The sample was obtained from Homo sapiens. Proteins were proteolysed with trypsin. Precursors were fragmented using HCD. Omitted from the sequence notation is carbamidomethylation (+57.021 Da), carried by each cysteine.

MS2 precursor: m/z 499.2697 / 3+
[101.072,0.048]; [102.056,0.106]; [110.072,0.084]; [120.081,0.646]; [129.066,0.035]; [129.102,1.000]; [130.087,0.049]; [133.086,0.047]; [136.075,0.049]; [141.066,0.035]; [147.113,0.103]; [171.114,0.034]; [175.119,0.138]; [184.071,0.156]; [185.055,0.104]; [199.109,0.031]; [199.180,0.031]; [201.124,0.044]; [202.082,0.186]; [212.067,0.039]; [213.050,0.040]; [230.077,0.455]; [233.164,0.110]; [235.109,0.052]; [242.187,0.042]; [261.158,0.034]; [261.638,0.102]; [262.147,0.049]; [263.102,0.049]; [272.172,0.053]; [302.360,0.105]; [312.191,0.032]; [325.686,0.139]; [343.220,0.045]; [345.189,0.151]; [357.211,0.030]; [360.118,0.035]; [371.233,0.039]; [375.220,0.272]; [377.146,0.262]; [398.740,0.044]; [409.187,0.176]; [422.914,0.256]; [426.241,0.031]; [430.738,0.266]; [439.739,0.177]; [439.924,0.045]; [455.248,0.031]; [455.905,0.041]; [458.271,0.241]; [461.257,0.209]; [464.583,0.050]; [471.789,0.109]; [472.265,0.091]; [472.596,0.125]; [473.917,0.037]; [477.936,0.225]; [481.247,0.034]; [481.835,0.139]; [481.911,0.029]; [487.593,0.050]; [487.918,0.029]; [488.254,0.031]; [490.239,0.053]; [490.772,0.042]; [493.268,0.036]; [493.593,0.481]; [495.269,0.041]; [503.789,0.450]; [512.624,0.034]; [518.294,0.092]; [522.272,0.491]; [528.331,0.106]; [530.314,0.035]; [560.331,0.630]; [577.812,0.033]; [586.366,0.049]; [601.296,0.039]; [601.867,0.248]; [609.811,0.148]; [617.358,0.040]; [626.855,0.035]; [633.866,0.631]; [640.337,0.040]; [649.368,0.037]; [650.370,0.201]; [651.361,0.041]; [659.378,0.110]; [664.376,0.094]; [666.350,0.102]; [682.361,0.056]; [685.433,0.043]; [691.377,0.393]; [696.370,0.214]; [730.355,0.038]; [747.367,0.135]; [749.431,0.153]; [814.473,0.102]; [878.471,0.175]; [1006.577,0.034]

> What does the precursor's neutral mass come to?
Taking the proton mass 1.00728 off the m/z and then multiplying by 3 gives 1494.787 Da.

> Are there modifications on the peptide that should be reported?
Yes, record oxidation on M10.

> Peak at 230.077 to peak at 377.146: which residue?
The observed gap, 147.069, agrees with the residue mass of phenylalanine (F), 147.068.

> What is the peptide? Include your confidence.
NDFLKEVKIM(ox)SR
Probability correct: 0.99
Not ruled out: none

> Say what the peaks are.
Imm-F 120.081
y10^2+ 633.866
y9^2+ 560.331
y4 522.272
parent-NH3^3+ 493.593
b2 230.077
y8^2+ 503.789
y11^2+ 691.377
y6^2+ 375.220
y7-H2O^2+ 430.738
b3 377.146
y10^3+ 422.914
y10-CH4SO^2+ 601.867
y4-CH4SO 458.271
parent-CH4SO^3+ 477.936
y11^3+ 461.257
y5 650.370
a2 202.082
y7^2+ 439.739
y3 409.187
y7 878.471
y6 749.431
y3-CH4SO 345.189
y5^2+ 325.686
y1 175.119
b6 747.367
y11-CH4SO^2+ 659.378
int. FL-CO 233.164
y8-CH4SO^2+ 471.789
Imm-E 102.056
y9-CH4SO^2+ 528.331
y7-CH4SO 814.473
y4^2+ 261.638
int. FLKE 518.294
int. DF-CO 235.109
int. DF 263.102
y5-CH4SO 586.366
y2 262.147
y6-CH4SO^2+ 343.220
y6-CH4SO 685.433
int. LK 242.187
y8-NH3^2+ 495.269
b2-NH3 213.050
b5-NH3 601.296
b2-H2O 212.067
parent-H2O^3+ 493.268
b3-NH3 360.118
int. FL 261.158
y8 1006.577
int. KEV 357.211